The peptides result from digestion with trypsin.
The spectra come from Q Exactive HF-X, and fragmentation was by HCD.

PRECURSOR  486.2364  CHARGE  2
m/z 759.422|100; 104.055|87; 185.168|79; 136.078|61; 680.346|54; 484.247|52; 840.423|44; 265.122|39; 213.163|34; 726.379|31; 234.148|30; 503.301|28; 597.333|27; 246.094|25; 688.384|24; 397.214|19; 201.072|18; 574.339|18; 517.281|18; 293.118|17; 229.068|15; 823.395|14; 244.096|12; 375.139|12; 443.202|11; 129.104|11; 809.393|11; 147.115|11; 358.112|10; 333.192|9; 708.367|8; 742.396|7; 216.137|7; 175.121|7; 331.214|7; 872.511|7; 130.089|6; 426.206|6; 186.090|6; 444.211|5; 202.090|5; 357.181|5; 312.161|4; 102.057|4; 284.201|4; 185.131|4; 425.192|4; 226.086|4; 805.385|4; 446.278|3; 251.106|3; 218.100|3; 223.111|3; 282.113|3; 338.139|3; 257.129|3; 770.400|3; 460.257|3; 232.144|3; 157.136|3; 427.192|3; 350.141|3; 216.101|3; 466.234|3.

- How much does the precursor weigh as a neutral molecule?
  970.458 Da; that is (m/z − 1.00728) times 2.

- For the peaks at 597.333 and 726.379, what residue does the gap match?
  The observed gap, 129.046, agrees with the residue mass of glutamate (E), 129.043.

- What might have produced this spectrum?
  1. MNELSYSK	0.99

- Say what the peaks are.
  104.055 (imm(M)), 136.078 (imm(Y)), 484.247 (y4), 840.423 (y7), 726.379 (y6), 234.148 (y2), 597.333 (y5), 246.094 (b2), 397.214 (y3), 229.068 (b2-NH3), 823.395 (y7-NH3), 244.096 (int. NE), 375.139 (b3), 129.104 (y1-H2O), 147.115 (y1), 358.112 (b3-NH3), 708.367 (y6-H2O), 216.137 (y2-H2O), 130.089 (y1-NH3), 357.181 (int. NEL), 102.057 (imm(E)), 226.086 (int. NE-H2O), 251.106 (int. SY), 218.100 (a2), 223.111 (int. SY-CO), 338.139 (int. SYS), 216.101 (int. NE-CO), 466.234 (y4-H2O)
Probably mixed in: YEYGEVGR [z=2] - 175.121 (y1), 232.144 (y2), 293.118 (b2), 331.214 (y3), 460.257 (y4), 517.281 (y5), 680.346 (y6), 809.393 (y7)